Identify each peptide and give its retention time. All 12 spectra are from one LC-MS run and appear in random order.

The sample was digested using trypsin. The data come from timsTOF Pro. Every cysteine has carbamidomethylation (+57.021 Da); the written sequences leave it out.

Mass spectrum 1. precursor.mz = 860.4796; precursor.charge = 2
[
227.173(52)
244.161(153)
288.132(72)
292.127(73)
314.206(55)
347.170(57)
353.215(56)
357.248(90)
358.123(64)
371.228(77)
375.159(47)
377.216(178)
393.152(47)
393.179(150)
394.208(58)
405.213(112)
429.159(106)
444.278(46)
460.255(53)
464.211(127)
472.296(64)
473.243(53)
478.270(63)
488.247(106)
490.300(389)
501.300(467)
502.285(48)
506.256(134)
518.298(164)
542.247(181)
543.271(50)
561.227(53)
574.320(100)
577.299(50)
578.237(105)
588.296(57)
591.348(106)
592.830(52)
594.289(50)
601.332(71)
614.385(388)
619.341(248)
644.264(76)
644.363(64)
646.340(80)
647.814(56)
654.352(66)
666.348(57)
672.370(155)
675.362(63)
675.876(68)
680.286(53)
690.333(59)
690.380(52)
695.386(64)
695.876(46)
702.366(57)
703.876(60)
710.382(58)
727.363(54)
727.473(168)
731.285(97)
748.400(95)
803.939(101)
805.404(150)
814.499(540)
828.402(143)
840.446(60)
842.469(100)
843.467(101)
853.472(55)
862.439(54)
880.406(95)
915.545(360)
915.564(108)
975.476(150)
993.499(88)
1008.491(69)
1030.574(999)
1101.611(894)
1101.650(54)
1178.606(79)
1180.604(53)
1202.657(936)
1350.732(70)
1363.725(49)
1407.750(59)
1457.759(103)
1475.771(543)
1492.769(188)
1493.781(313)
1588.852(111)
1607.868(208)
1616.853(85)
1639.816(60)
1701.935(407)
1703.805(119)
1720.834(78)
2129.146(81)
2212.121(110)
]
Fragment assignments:
244.161: y2
357.248: y3
444.278: y4
501.300: y5
614.385: y6
727.473: y7
814.499: y8
915.545: y9
1030.574: y10
1101.611: y11
1202.657: y12
675.362: y13²⁺
703.876: y14²⁺
1493.781: y15
803.939: y16²⁺
227.173: b2
314.206: b3
371.228: b4
518.298: b5
619.341: b6
690.380: b7
805.404: b8
592.830: y12-H2O²⁺
1475.771: y15-H2O
1588.852: y16-H2O
353.215: b4-H2O
601.332: b6-H2O
672.370: b7-H2O
975.476: b10-H2O
490.300: a5
591.348: a6
292.127: internal SGF
405.213: internal LSGF
Match: LLSGFTADTSLLGSLPK
How sure: 0.99
tR = 85.2 min

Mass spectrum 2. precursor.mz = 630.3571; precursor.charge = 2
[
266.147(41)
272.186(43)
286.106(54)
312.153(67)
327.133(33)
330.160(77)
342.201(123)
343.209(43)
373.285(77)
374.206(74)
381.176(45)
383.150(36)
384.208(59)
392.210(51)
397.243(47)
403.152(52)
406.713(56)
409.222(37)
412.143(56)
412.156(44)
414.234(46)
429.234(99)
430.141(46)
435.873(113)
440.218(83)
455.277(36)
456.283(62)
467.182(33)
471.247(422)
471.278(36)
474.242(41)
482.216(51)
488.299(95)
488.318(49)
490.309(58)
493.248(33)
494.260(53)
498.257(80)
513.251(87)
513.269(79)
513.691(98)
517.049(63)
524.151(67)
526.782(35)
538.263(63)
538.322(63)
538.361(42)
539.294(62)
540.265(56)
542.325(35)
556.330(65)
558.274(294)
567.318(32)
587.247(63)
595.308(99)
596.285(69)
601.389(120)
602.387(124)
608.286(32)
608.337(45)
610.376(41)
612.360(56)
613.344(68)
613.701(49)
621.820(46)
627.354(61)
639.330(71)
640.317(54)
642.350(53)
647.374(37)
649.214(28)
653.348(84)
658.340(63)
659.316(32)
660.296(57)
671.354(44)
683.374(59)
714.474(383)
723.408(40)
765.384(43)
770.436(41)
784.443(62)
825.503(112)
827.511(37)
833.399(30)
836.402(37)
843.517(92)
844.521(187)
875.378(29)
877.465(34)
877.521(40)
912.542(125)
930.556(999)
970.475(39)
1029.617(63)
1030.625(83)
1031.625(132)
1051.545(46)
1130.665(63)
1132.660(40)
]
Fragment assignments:
373.285: y3
488.299: y4
601.389: y5
714.474: y6
843.517: y7
930.556: y8
1029.617: y9
1130.665: y10
330.160: b3
659.316: b6
471.278: y4-NH3
825.503: y7-H2O
912.542: y8-H2O
312.153: b3-H2O
342.201: internal LLD
429.234: internal VSEL
471.247: internal ELLD
Match: ETVSELLDILK
How sure: 0.99
tR = 87.4 min

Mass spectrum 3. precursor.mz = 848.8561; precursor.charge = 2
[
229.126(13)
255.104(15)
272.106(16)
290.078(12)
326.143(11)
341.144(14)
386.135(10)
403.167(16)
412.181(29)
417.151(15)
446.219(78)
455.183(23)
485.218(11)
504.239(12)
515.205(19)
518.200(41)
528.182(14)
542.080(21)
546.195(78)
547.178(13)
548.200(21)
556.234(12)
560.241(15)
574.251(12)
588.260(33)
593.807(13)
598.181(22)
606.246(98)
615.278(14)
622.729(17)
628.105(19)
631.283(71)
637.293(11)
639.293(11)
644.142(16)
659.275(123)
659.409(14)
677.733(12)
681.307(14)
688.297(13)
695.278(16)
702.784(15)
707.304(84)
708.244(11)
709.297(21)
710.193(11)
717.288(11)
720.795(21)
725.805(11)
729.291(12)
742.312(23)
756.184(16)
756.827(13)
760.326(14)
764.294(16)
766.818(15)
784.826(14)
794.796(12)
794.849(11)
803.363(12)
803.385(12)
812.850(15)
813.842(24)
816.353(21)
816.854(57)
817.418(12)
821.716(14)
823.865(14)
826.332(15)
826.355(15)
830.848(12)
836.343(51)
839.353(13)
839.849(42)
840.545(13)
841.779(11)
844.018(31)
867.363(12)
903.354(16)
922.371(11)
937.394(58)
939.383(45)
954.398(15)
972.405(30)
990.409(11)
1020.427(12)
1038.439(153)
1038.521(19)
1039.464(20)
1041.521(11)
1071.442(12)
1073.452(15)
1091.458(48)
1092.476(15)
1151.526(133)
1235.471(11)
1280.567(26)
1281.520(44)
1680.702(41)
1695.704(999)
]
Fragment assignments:
446.219: y4
606.246: y5
707.304: y6
836.343: y7
937.394: y8
1038.439: y9
1151.526: y10
1280.567: y11
720.795: y12²⁺
784.826: y14²⁺
417.151: b5
546.195: b6
659.275: b7
760.326: b8
990.409: b10
1091.458: b11
1020.427: y9-H2O
528.182: b6-H2O
742.312: b8-H2O
972.405: b10-H2O
1073.452: b11-H2O
518.200: a6
631.283: a7
839.849: p-H2O²⁺
Match: AGGACEITTETCPSDK
How sure: 0.99
tR = 24.0 min

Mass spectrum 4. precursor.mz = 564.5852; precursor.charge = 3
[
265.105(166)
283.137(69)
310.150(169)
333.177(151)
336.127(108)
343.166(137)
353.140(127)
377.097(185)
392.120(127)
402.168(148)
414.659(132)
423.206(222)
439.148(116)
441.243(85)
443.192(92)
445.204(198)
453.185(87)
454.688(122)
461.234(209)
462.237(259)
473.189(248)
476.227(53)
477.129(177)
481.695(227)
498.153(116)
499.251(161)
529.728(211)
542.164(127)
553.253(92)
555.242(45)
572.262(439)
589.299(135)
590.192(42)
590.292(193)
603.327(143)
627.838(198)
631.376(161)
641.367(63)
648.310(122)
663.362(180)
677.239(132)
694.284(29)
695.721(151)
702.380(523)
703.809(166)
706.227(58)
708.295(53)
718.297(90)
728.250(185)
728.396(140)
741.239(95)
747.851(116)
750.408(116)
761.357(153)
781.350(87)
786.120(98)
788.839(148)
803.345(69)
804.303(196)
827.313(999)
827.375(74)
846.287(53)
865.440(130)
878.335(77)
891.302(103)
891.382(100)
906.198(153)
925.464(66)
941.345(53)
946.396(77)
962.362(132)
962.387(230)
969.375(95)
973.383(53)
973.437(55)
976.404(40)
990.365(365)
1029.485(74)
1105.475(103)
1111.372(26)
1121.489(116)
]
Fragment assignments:
333.177: y3
461.234: y4
589.299: y5
702.380: y6
865.440: y7
703.809: y11²⁺
423.206: b3
827.313: b6
990.365: b7
572.262: y5-NH3
694.284: b5-H2O
962.387: a7
441.243: internal LQQA
453.185: internal WHE
542.164: internal HECD
Match: VWHECDYLQQADK
How sure: 0.99
tR = 37.9 min

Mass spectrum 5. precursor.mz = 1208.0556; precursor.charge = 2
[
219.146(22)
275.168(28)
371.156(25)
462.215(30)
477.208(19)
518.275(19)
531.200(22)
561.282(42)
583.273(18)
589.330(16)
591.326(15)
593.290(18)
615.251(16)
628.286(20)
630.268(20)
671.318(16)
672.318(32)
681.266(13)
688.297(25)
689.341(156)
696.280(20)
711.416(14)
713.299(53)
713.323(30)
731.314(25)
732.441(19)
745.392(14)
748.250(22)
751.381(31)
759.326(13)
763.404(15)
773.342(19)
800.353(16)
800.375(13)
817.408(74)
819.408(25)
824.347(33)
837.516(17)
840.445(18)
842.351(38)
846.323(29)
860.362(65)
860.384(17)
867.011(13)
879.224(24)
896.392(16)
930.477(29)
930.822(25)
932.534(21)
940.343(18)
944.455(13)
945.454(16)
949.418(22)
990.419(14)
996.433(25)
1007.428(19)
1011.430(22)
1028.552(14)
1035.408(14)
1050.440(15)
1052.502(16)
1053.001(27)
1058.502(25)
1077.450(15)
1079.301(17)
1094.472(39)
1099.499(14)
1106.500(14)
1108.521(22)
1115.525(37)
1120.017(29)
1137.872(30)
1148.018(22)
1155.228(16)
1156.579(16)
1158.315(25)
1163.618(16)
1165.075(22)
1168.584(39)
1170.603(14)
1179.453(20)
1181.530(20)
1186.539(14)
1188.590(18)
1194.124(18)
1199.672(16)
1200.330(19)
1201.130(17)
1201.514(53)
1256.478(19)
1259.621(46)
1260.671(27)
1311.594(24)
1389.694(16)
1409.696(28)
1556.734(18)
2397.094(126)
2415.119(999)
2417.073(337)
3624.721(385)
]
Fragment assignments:
462.215: y4
561.282: y5
689.341: y6
817.408: y7
930.477: y8
630.268: b6
731.314: b7
860.362: b8
1007.428: b9
1094.472: b10
671.318: y6-H2O
672.318: y6-NH3
800.375: y7-NH3
1106.500: y19-NH3²⁺
713.299: b7-H2O
842.351: b8-H2O
1077.450: b10-NH3
Match: DAQVDTTEFSDYILQQVEEGK
How sure: 0.99
tR = 90.9 min

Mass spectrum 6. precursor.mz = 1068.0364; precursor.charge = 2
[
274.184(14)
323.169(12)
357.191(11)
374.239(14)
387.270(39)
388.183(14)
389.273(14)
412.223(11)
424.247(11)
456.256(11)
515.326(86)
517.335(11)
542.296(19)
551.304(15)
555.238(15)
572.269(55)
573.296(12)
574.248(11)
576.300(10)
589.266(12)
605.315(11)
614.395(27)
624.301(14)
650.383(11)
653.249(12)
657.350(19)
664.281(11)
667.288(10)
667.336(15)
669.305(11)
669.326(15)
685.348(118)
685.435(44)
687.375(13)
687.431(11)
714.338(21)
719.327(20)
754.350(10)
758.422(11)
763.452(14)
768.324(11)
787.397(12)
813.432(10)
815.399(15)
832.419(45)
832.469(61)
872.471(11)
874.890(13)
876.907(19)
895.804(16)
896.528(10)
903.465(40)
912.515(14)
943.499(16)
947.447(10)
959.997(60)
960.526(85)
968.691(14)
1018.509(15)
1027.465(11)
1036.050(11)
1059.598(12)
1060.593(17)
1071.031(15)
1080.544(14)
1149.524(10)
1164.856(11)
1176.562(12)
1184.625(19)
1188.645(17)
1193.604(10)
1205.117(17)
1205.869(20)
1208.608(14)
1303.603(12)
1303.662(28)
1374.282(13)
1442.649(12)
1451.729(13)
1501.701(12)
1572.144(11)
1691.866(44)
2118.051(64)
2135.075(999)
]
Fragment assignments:
274.184: y2
387.270: y3
515.326: y4
614.395: y5
685.435: y6
832.469: y7
960.526: y8
1059.598: y9
1188.645: y10
1303.662: y11
1691.866: y14
903.465: y15²⁺
959.997: y16²⁺
572.269: b5
685.348: b6
832.419: b7
947.447: b8
1303.603: b11
896.528: y8-CH4SO
943.499: y8-NH3
555.238: b5-NH3
667.336: b6-H2O
815.399: b7-NH3
657.350: a6
2135.075: p
Match: TDINQLFDEVQM[+15.9949]AVQLVR
How sure: 0.99
tR = 99.2 min

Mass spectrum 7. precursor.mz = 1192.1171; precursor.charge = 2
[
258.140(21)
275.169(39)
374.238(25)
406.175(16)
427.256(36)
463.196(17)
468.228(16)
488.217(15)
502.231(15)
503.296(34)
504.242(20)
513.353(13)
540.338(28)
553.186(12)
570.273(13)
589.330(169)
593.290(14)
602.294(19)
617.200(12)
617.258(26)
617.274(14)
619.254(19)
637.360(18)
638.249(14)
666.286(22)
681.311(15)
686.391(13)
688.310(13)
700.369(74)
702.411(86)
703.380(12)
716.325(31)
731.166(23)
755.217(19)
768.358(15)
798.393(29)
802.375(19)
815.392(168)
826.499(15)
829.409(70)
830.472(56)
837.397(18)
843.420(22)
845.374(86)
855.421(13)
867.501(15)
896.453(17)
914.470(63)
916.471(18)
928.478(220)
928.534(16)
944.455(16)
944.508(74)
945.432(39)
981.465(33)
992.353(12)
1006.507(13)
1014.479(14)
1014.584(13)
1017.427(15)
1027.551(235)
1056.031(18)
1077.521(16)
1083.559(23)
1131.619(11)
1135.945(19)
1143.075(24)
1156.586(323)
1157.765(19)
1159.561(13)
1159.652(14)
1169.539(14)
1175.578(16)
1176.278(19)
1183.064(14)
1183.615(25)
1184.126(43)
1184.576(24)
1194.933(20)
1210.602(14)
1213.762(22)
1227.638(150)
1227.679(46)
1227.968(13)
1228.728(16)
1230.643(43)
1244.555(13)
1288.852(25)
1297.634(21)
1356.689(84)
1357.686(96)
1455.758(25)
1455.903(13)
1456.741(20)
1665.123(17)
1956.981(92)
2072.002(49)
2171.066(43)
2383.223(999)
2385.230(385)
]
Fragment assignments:
275.169: y2
374.238: y3
589.330: y5
702.411: y6
830.472: y7
944.508: y8
1227.638: y10
1356.689: y11
1455.758: y12
1956.981: y16
2072.002: y17
2171.066: y18
427.256: b4
540.338: b5
700.369: b6
815.392: b7
928.478: b8
1027.551: b9
1156.586: b10
258.140: y2-NH3
1210.602: y10-NH3
1077.521: y18-NH3²⁺
1183.615: p-NH3²⁺
2383.223: p
488.217: internal VDLC
502.231: internal LCDL
1184.126: p-NH3²⁺ iso1
1357.686: y11 iso1
Match: VIVDLCDLVEPWNQLSQVQK
How sure: 0.99
tR = 95.5 min

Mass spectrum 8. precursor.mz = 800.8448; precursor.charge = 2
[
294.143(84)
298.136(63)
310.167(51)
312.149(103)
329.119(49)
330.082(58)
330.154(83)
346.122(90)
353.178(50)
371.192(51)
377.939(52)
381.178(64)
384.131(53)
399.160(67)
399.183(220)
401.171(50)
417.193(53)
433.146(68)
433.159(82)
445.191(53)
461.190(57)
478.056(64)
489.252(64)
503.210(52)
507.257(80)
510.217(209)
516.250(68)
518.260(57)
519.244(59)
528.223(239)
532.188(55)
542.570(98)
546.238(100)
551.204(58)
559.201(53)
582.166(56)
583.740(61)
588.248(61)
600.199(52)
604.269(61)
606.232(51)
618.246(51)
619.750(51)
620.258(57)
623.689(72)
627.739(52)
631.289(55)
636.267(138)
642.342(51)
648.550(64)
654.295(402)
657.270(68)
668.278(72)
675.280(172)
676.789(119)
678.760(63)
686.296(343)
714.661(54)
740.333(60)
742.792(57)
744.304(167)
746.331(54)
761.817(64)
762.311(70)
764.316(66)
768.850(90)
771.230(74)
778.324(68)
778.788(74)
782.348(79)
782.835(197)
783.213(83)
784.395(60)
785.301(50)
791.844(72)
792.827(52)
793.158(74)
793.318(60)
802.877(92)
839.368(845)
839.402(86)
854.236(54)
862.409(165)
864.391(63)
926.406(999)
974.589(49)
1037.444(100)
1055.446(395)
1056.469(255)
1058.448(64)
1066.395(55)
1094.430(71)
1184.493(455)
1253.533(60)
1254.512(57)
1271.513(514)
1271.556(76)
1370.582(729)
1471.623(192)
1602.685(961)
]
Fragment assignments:
507.257: y4
654.295: y5
782.348: y6
839.368: y7
926.406: y8
1055.446: y9
528.223: y9²⁺
1184.493: y10
1271.513: y11
636.267: y11²⁺
1370.582: y12
1471.623: y13
417.193: b4
546.238: b5
675.280: b6
762.311: b7
1094.430: b10
489.252: y4-H2O
862.409: y8-CH4SO
1037.444: y9-H2O
583.740: y10-H2O²⁺
1253.533: y11-H2O
1254.512: y11-NH3
676.789: y12-H2O²⁺
399.183: b4-H2O
657.270: b6-H2O
744.304: b7-H2O
791.844: p-H2O²⁺
346.122: internal SEE
445.191: internal VSEE
Match: ETVSEESGQM[+15.9949]CLSK
How sure: 0.99
tR = 19.1 min

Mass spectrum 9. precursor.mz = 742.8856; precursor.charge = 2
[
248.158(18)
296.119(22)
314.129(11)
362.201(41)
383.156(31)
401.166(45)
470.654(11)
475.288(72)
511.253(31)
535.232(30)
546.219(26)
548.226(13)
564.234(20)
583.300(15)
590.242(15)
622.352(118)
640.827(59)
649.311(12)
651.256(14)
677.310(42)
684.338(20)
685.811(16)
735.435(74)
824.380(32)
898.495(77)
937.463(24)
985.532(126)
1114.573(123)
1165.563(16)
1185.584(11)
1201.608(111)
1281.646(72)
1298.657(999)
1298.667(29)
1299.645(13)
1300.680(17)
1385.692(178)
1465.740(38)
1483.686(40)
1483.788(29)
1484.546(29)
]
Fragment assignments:
248.158: y2
362.201: y3
475.288: y4
622.352: y5
735.435: y6
898.495: y7
985.532: y8
1114.573: y9
1201.608: y10
1298.667: y11
1385.692: y12
1281.646: y11-NH3
640.827: y11-H2O²⁺
684.338: y12-H2O²⁺
401.166: internal SPSE
511.253: internal SYLF
677.310: internal PSESYL
Match: VSPSESYLFLNTK
How sure: 0.99
tR = 61.6 min

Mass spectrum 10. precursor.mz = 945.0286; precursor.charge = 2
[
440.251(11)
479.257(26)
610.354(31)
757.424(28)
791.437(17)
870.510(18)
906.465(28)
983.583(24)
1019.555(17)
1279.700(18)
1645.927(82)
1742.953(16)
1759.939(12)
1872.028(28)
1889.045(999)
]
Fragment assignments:
479.257: y4
791.437: y7
906.465: y8
1019.555: y9
1279.700: y11
1645.927: y15
440.251: b4
610.354: b6
757.424: b7
870.510: b8
983.583: b9
1742.953: b16
1889.045: p
Match: KDPVGLFLLDNVVANFK
How sure: 0.99
tR = 94.8 min

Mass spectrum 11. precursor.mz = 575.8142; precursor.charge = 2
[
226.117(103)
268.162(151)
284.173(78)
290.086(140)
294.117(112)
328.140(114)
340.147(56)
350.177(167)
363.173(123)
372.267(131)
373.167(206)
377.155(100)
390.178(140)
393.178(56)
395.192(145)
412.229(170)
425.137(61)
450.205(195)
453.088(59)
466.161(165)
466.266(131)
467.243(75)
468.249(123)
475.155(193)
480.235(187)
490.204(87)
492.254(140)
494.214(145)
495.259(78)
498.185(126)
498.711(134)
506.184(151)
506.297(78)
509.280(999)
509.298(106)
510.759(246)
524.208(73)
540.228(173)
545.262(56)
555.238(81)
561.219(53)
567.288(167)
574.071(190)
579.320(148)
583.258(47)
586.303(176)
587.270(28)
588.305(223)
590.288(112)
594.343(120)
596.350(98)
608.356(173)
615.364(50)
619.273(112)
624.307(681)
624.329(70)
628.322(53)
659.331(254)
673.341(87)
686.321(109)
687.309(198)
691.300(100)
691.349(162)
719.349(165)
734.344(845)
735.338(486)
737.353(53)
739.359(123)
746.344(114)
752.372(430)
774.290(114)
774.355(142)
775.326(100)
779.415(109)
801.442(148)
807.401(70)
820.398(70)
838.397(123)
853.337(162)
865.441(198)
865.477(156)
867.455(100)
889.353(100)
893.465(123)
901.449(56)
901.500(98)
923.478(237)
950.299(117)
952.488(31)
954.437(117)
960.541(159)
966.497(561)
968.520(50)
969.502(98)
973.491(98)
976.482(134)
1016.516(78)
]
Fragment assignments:
284.173: y2
412.229: y3
509.280: y4
624.307: y5
752.372: y6
865.441: y7
966.497: y8
867.455: b8
492.254: y4-NH3
734.344: y6-H2O
735.338: y6-NH3
268.162: b3-H2O
624.329: b6-H2O
Match: ALTIQDPQHK
How sure: 0.99
tR = 16.0 min

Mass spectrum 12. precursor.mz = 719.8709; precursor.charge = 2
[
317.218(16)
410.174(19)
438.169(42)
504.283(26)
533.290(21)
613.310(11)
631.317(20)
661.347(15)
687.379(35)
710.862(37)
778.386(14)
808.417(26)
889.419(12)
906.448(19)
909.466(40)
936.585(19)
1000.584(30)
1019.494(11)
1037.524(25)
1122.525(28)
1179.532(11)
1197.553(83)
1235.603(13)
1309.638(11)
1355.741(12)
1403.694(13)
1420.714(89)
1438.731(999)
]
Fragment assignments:
317.218: y3
533.290: y5
661.347: y6
808.417: y7
909.466: y8
1037.524: y9
1197.553: y10
631.317: b5
778.386: b6
906.448: b7
1122.525: b9
1235.603: b10
1179.532: y10-H2O
613.310: b5-H2O
889.419: b7-NH3
710.862: p-H2O²⁺
1438.731: p
Match: KICQTFQSEIGK
How sure: 0.99
tR = 27.3 min